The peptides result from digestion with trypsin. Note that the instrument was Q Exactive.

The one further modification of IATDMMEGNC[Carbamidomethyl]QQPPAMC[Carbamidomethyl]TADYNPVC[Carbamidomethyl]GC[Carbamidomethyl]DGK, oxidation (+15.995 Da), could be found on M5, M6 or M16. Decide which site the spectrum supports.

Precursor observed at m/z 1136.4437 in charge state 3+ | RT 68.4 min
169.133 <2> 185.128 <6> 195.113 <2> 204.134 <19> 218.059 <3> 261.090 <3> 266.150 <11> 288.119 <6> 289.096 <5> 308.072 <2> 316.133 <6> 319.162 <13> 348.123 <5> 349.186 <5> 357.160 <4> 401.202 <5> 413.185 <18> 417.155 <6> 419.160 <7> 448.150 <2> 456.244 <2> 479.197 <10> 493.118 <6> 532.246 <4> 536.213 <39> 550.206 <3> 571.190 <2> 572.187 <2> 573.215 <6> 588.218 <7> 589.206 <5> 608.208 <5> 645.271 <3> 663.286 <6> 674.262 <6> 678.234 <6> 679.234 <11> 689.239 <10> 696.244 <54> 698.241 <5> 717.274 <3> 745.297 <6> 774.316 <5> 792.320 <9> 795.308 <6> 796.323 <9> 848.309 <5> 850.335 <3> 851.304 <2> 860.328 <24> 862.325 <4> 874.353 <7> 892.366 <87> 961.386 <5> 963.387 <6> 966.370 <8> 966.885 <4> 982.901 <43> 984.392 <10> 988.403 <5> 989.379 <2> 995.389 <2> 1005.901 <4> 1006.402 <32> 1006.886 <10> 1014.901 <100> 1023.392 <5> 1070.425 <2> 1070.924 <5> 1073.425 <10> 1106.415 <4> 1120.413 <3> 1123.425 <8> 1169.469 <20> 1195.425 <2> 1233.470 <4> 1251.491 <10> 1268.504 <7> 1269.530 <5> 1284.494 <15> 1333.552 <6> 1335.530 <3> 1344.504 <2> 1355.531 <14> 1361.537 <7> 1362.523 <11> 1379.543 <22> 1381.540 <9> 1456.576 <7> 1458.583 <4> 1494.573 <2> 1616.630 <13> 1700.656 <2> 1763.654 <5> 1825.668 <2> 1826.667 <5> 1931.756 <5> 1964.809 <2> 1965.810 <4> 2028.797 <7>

IATDMMEGNC[Carbamidomethyl]QQPPAM[Oxidation]C[Carbamidomethyl]TADYNPVC[Carbamidomethyl]GC[Carbamidomethyl]DGK, with M16 as the site. Fits M16, not M6: y18^2 at 1014.901, b11 at 1251.491 and b12 at 1379.543. A fit to y18^2 at 1014.901, b11 at 1251.491 and b12 at 1379.543 is obtained with M16 and not with M5.

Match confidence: 99%
Annotated peaks: 204.13 [y2] | 319.16 [y3] | 479.20 [y4] | 536.21 [y5] | 696.24 [y6] | 795.31 [y7] | 892.37 [y8] | 1006.40 [y9] | 1169.47 [y10] | 1284.49 [y11] | 1355.53 [y12] | 1456.58 [y13] | 1616.63 [y14] | 1763.65 [y15] | 1931.76 [y17] | 966.37 [y17^2] | 2028.80 [y18] | 1014.90 [y18^2] | 185.13 [b2] | 401.20 [b4] | 532.25 [b5] | 663.29 [b6] | 792.32 [b7] | 963.39 [b9] | 1123.43 [b10] | 1251.49 [b11] | 1379.54 [b12] | 678.23 [y6-18] | 874.35 [y8-18] | 988.40 [y9-18] | 989.38 [y9-17] | 982.90 [y18-64^2] | 1005.90 [y18-18^2] | 1070.43 [y19-17^2] | 645.27 [b6-18] | 774.32 [b7-18] | 1106.42 [b10-17] | 1233.47 [b11-18] | 1361.54 [b12-18] | 1362.52 [b12-17] | 1458.58 [b13-18] | 195.11 [PP internal] | 218.06 [C[Carbamidomethyl]G internal] | 261.09 [ME internal] | 266.15 [PPA internal] | 288.12 [ATD internal] | 289.10 [C[Carbamidomethyl]Q internal] | 308.07 [M[Oxidation]C[Carbamidomethyl] internal] | 316.13 [PAM[Oxidation] internal] | 348.12 [TDM internal] | 357.16 [PVC[Carbamidomethyl] internal] | 413.19 [PPAM[Oxidation] internal] | 417.16 [C[Carbamidomethyl]QQ internal] | 419.16 [ATDM internal] | 448.15 [C[Carbamidomethyl]TAD internal] | 493.12 [C[Carbamidomethyl]GC[Carbamidomethyl]D internal] | 573.22 [PPAM[Oxidation]C[Carbamidomethyl] internal] | 674.26 [PPAM[Oxidation]C[Carbamidomethyl]T internal] | 689.24 [PVC[Carbamidomethyl]GC[Carbamidomethyl]D internal] | 1070.92 [y19-17^2 isotope]